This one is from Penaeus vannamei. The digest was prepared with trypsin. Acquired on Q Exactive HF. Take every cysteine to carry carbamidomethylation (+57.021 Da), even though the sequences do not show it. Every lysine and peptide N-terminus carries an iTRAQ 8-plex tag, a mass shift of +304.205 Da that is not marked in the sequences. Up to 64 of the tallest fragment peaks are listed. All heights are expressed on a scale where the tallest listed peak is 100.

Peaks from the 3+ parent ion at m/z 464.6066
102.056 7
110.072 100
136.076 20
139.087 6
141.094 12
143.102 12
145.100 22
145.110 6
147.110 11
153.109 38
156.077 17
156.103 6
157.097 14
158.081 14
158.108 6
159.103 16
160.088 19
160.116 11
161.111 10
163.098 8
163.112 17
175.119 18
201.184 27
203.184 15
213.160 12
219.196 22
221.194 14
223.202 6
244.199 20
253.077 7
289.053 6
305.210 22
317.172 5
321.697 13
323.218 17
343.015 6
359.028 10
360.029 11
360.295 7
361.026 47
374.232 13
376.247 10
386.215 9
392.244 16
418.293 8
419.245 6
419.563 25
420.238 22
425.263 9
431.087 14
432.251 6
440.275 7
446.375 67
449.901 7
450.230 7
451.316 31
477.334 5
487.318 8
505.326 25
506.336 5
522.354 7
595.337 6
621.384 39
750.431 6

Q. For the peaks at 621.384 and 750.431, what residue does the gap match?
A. Measured gap 129.047 versus residue mass 129.043: a match to glutamate (E).

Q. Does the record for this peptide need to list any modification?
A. None to report.

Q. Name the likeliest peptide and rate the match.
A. SLHEPVHIR (0.98)

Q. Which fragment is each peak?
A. imm. E (102.06); imm. H (110.07); y1 (175.12); cleaved tag (305.21); b3(2+) (321.70); b4(2+) (386.22); b1 (392.24); y3 (425.26); a2 (477.33); b2-H2O (487.32); b2 (505.33); y5 (621.38); y6 (750.43)

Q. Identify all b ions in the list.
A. b1, b2, b3 and b4.

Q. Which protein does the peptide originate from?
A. Putative spectrin beta chain, non-erythrocytic 2 isoform X1 (C7M84_022168, A0A423U7J3), residues 2822 to 2830 (other genes whose proteins hold it: 1).

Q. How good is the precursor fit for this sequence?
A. Theoretical m/z 464.6069; mass error -0.6 ppm.